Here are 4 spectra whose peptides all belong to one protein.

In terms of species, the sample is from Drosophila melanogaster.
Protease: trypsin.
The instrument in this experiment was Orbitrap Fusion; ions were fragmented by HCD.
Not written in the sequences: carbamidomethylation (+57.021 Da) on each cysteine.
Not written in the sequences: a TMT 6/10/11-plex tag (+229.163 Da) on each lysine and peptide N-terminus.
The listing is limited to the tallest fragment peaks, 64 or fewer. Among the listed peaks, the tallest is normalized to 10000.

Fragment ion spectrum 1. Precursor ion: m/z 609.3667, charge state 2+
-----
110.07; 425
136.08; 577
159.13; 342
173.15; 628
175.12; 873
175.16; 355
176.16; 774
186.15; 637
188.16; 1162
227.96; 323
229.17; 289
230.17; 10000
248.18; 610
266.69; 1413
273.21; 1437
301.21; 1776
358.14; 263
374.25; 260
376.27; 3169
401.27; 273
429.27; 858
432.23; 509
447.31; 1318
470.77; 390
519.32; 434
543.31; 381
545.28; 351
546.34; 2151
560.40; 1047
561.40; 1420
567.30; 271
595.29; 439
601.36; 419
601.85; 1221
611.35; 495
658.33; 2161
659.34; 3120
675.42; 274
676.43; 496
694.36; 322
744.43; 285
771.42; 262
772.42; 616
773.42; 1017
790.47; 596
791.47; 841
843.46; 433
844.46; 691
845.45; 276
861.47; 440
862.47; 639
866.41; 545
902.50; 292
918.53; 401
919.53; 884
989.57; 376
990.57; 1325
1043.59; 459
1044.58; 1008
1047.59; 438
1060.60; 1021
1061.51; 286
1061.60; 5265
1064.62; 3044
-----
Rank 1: AQNDIAK [very high]
Ions assigned: 230.17 (tag ion), 273.21 (a1), 301.21 (b1), 376.27 (y1), 401.27 (a2), 429.27 (b2), 447.31 (y2), 543.31 (b3), 560.40 (y3), 658.33 (b4), 675.42 (y4), 771.42 (b5)

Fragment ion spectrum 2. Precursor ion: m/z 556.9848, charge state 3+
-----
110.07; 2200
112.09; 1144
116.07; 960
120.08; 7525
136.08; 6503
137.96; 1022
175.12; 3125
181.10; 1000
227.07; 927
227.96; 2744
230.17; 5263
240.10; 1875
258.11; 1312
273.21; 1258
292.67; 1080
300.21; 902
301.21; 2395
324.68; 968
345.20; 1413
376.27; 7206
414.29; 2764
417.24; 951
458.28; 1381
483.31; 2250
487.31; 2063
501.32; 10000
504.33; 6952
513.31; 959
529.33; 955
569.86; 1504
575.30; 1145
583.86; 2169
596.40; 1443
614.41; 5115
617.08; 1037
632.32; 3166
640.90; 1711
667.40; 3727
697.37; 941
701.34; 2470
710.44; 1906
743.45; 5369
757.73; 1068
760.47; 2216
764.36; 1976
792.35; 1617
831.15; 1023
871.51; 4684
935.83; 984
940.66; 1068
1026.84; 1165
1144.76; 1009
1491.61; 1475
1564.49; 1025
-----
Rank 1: ALSIEQMYQK [very high]
Ions assigned: 136.08 (imm Y), 230.17 (tag ion), 240.10 (int EQ-18), 258.11 (int EQ), 273.21 (a1), 301.21 (b1), 376.27 (y1), 414.29 (b2), 483.31 (b3-18), 487.31 (y2-17), 501.32 (b3), 504.33 (y2), 596.40 (b4-18), 614.41 (b4), 667.40 (y3), 743.45 (b5), 871.51 (b6)

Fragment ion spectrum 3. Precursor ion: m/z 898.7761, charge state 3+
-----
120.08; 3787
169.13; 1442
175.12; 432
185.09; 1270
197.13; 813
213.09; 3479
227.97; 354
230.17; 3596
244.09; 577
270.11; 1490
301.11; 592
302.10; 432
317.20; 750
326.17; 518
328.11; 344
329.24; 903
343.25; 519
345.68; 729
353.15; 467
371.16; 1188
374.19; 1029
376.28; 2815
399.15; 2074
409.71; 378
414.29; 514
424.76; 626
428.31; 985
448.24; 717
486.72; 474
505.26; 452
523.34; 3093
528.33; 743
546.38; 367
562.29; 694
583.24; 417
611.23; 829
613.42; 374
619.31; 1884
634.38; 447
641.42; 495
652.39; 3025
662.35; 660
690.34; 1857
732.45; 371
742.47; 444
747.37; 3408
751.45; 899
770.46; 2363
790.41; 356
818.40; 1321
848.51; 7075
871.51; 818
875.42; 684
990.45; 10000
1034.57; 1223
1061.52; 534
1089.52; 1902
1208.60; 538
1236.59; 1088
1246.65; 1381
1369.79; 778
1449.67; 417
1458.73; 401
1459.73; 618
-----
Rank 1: SMGGGAGAGDVFPDPDGEPVEFK [very high]
Ions assigned: 120.08 (imm F), 169.13 (int PV-28), 185.09 (int PD-28), 197.13 (int PV), 213.09 (int PD), 230.17 (tag ion), 244.09 (int AGD), 270.11 (int PDG), 301.11 (int GAGD), 302.10 (int DGE), 317.20 (b1), 326.17 (int EPV), 328.11 (int DPD), 376.28 (y1), 399.15 (int PDGE), 424.76 (y5^2), 448.24 (b2), 505.26 (b3), 523.34 (y2), 562.29 (b4), 611.23 (int PDPDGE), 619.31 (b5), 634.38 (y3-18), 652.39 (y3), 662.35 (a6), 690.34 (b6), 747.37 (b7), 751.45 (y4), 790.41 (a8), 818.40 (b8), 848.51 (y5), 875.42 (b9), 990.45 (b10), 1034.57 (y7), 1061.52 (a11), 1089.52 (b11), 1208.60 (a12), 1236.59 (b12), 1246.65 (y9), 1458.73 (y11), 1459.73 (y11 iso1)

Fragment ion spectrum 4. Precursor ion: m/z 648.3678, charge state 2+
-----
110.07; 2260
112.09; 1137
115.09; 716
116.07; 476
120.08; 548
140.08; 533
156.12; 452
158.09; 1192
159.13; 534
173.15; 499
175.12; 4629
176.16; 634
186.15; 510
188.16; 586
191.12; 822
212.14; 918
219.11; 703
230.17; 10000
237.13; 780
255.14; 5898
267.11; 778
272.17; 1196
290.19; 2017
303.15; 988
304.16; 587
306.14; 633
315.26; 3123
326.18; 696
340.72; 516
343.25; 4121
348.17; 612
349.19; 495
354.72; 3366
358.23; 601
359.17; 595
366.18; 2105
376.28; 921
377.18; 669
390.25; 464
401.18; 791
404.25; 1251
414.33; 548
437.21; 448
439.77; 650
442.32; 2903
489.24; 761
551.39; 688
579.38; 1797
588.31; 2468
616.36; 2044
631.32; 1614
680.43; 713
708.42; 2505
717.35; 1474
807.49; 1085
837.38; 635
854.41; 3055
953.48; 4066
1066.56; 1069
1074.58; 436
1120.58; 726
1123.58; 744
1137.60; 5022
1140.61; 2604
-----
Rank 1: IVHEVANER [very high]
Ions assigned: 110.07 (imm H), 112.09 (imm R-17), 158.09 (y1-17), 175.12 (y1), 230.17 (tag ion), 237.13 (int VH), 267.11 (int HE), 304.16 (y2), 315.26 (a1), 343.25 (b1), 348.17 (int VHE-18), 354.72 (b4^2), 366.18 (int VHE), 401.18 (y3-17), 404.25 (b5^2), 414.33 (a2), 437.21 (int HEVA), 439.77 (b6^2), 442.32 (b2), 489.24 (y4), 551.39 (a3), 579.38 (b3), 588.31 (y5), 680.43 (a4), 708.42 (b4), 717.35 (y6), 807.49 (b5), 837.38 (y7-17), 854.41 (y7), 953.48 (y8)

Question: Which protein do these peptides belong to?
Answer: DNA topoisomerase 2 (Top2, P15348).

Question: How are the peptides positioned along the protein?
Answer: ALSIEQMYQK (7-16), IVHEVANER (269-277), AQNDIAK (400-406), SMGGGAGAGDVFPDPDGEPVEFK (1213-1235).

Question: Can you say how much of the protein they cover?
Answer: 49 out of 1447 residues (3%).